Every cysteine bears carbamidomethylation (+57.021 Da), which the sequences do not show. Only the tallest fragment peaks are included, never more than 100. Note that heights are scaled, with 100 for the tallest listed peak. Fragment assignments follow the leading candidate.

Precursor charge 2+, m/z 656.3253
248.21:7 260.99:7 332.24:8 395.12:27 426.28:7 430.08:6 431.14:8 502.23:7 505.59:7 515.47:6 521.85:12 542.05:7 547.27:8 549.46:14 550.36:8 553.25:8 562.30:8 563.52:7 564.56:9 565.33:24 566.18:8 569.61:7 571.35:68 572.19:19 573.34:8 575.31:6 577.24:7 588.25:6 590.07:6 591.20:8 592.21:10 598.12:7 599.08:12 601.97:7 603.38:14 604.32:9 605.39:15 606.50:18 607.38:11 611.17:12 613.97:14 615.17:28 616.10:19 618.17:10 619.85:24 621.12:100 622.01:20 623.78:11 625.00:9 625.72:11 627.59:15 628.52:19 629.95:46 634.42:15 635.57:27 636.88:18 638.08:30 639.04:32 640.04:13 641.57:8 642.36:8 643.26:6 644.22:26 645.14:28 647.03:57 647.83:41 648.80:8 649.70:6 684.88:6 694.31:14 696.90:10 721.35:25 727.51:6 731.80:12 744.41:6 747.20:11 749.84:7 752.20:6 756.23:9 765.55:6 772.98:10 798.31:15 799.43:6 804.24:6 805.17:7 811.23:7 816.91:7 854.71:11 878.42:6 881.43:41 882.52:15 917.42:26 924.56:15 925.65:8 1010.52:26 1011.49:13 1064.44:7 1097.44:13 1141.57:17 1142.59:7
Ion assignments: {"248.21": "y(2)", "395.12": "y(3)", "565.33": "y(5)", "721.35": "y(7)", "881.43": "y(8)", "1010.52": "y(9)", "1141.57": "y(10)", "571.35": "y(10)(2+)", "431.14": "b(4)", "591.20": "b(5)", "747.20": "b(7)", "804.24": "b(8)", "917.42": "b(9)", "1064.44": "b(10)", "547.27": "y(5)-H2O", "647.03": "parent-H2O(2+)", "566.18": "y(5) 13C", "882.52": "y(8) 13C", "1011.49": "y(9) 13C", "1142.59": "y(10) 13C"}
What it could be: {"VAMECGVGIFTK": "99%"}
Chemical formula: C57H94N14O17S2
Bonds covered: 8 of 11
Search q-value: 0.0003
Precursor neutral mass: 1310.636 Da
Stretches of unproven order: V1-A2, G6-V7, T11-K12

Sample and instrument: Proteolysis was carried out with trypsin. The fragmentation method was CID. Low-resolution MS/MS; allow 0.5 m/z on fragment masses.